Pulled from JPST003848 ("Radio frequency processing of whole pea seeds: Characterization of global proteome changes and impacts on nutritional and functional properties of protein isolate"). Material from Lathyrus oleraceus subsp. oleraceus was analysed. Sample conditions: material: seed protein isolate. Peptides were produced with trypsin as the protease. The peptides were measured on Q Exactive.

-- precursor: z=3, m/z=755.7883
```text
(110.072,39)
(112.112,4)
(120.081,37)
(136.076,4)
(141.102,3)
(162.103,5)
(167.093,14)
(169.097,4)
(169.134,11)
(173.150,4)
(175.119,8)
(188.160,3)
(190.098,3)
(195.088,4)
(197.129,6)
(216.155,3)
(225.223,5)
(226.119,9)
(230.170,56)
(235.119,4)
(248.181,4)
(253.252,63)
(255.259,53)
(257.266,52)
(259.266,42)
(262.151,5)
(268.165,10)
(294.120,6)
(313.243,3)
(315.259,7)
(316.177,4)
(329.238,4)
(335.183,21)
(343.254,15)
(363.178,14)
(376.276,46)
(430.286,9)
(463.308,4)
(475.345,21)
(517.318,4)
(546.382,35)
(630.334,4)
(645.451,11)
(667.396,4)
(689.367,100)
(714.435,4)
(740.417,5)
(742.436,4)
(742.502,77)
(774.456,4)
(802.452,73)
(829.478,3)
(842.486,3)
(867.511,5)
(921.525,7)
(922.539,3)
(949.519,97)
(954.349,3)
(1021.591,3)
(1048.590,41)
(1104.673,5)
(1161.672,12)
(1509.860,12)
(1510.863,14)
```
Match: not identified
Precursor neutral mass: 2264.343 Da